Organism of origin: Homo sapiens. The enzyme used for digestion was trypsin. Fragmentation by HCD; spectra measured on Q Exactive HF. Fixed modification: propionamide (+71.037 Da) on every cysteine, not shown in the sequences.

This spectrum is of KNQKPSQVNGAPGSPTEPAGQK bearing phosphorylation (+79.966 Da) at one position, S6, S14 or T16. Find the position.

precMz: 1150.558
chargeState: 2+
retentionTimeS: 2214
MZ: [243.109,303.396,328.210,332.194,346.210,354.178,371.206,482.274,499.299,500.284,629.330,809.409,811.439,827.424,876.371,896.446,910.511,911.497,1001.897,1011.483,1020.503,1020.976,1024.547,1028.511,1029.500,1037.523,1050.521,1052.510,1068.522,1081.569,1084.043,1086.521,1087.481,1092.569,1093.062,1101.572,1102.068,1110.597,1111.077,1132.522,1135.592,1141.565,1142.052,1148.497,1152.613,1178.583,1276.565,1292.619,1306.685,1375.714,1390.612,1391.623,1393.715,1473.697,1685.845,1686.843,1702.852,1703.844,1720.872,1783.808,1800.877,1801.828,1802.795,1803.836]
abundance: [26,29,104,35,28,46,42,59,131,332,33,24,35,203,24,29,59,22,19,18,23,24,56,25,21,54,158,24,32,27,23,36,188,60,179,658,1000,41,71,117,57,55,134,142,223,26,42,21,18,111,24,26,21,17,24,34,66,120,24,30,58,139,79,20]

The peptide is KNQKPSQVNGAPGS[Phospho]PTEPAGQK; the site is S14. The evidence from y8 at 827.424 and b14 at 1473.697 fits S14 and not T16. The observation of b8 at 910.511, y11 at 1148.497 and b11 at 1152.613 is consistent with S14 and inconsistent with S6.

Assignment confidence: 99%
Annotation:
- 1102.068: prec-H3PO4++ 13C
- 1101.572: prec-H3PO4++
- 500.284: y5
- 1152.613: b11
- 827.424: y8
- 1050.521: y11-H3PO4
- 1148.497: y11
- 1801.828: y18
- 1142.052: prec-NH3++
- 499.299: b4
- 1703.844: y18-H3PO4
- 1375.714: b14-H3PO4
- 1702.852: b17-H3PO4
- 910.511: b8
- 482.274: b4-NH3
- 1135.592: b11-NH3
- 1024.547: b9
- 1141.565: prec-H2O++
- 1037.523: y21-H3PO4++
- 354.178: b3-NH3
- 371.206: b3
- 1276.565: y13
- 1086.521: y21++
- 332.194: y3
- 811.439: b7
- 629.330: y6
- 1783.808: b17-NH3
- 896.446: y9-H3PO4
- 1081.569: b10
- 243.109: internal-NQ
- 1178.583: y13-H3PO4
- 1391.623: y14 13C
- 1028.511: b21-H3PO4++
- 1020.976: y20-NH3++
- 1390.612: y14
- 809.409: y8-H2O
- 1029.500: y20++
- 1292.619: y14-H3PO4
- 1306.685: b13
- 1473.697: b14